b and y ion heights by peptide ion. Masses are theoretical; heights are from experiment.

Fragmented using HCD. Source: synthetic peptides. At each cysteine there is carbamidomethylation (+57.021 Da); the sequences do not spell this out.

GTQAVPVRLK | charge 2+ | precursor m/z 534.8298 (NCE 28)
* 147.113  2 "y1"
* 159.076  3 "b2"
* 287.135  10 "b3"
* 306.713  2 "y5^2+"
* 358.172  30 "b4"
* 416.298  2 "y3"
* 455.795  8 "y8^2+"
* 457.241  10 "b5"
* 506.319  2 "y9^2+"
* 515.366  1 "y4"
* 612.419  100 "y5"
* 711.488  20 "y6"
* 782.525  24 "y7"
* 910.583  5 "y8"

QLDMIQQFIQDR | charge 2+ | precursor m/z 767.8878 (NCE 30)
* 175.119  21 "y1"
* 242.150  20 "b2"
* 290.146  12 "y2"
* 357.177  24 "b3"
* 418.204  30 "y3"
* 488.217  14 "b4"
* 531.289  22 "y4"
* 601.301  4 "b5"
* 678.357  38 "y5"
* 729.360  2 "b6"
* 806.416  48 "y6"
* 934.474  100 "y7"
* 1047.558  37 "y8"
* 1178.599  20 "y9"
* 1293.626  57 "y10"
* 1406.710  4 "y11"

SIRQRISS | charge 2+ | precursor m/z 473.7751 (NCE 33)
* 106.050  5 "y1"
* 193.082  12 "y2"
* 201.123  12 "b2"
* 321.196  19 "b5^2+"
* 357.224  3 "b3"
* 373.717  4 "y6^2+"
* 377.738  2 "b6^2+"
* 421.254  13 "b7^2+"
* 430.259  100 "y7^2+"
* 462.267  3 "y4"
* 590.326  15 "y5"

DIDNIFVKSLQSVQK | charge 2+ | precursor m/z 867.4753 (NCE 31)
* 147.113  23 "y1"
* 229.118  37 "b2"
* 275.171  23 "y2"
* 344.145  29 "b3"
* 374.240  8 "y3"
* 458.188  73 "b4"
* 459.274  4 "y8^2+"
* 461.272  23 "y4"
* 571.272  50 "b5"
* 582.343  13 "y10^2+"
* 589.330  15 "y5"
* 638.885  6 "y11^2+"
* 695.906  19 "y12^2+"
* 702.414  15 "y6"
* 718.341  15 "b6"
* 753.420  23 "y13^2+"
* 789.446  58 "y7"
* 809.962  6 "y14^2+"
* 817.409  10 "b7"
* 917.541  69 "y8"
* 945.504  2 "b8"
* 1016.610  46 "y9"
* 1032.536  8 "b9"
* 1163.678  100 "y10"
* 1273.679  6 "b11"
* 1276.762  8 "y11"
* 1360.711  4 "b12"
* 1390.805  6 "y12"
* 1459.779  4 "b13"
* 1505.832  6 "y13"
* 1587.838  2 "b14"

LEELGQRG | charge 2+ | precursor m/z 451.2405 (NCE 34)
* 232.140  5 "y2"
* 243.134  51 "b2"
* 265.656  2 "y5^2+"
* 360.199  6 "y3"
* 372.177  13 "b3"
* 417.220  63 "y4"
* 530.305  52 "y5"
* 659.347  100 "y6"
* 788.390  43 "y7"

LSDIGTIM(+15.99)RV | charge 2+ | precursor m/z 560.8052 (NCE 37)
* 201.123  82 "b2"
* 274.187  8 "y2"
* 316.150  71 "b3"
* 421.223  12 "y3"
* 534.307  14 "y4"
* 635.354  18 "y5"
* 692.376  100 "y6"
* 805.460  20 "y7"
* 920.487  20 "y8"
* 1007.519  18 "y9"

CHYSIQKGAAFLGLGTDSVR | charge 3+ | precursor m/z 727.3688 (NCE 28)
* 175.119  5 "y1"
* 298.097  41 "b2"
* 361.219  9 "y3"
* 461.160  17 "b3"
* 476.246  4 "y4"
* 487.729  4 "b8^2+"
* 523.248  9 "b9^2+"
* 548.192  5 "b4"
* 558.766  11 "b10^2+"
* 577.294  9 "y5"
* 632.301  19 "b11^2+"
* 634.315  50 "y6"
* 661.276  9 "b5"
* 688.843  21 "b12^2+"
* 696.386  7 "y14^2+"
* 717.353  10 "b13^2+"
* 747.400  21 "y7"
* 760.415  8 "y15^2+"
* 773.895  11 "b14^2+"
* 789.335  22 "b6"
* 802.406  4 "b15^2+"
* 804.421  100 "y8"
* 816.957  3 "y16^2+"
* 860.473  14 "y17^2+"
* 917.505  38 "y9"
* 942.005  30 "y18^2+"
* 974.451  1 "b8"
* 1045.488  3 "b9"
* 1064.573  17 "y10"
* 1116.526  3 "b10"
* 1135.611  11 "y11"
* 1206.648  1 "y12"
* 1263.669  11 "y13"

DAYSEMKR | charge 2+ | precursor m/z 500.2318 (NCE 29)
* 175.119  14 "y1"
* 187.071  22 "b2"
* 303.214  4 "y2"
* 325.668  11 "y5^2+"
* 350.135  8 "b3"
* 407.200  56 "y6^2+"
* 434.254  15 "y3"
* 437.167  2 "b4"
* 442.718  19 "y7^2+"
* 563.297  23 "y4"
* 650.329  100 "y5"
* 813.392  51 "y6"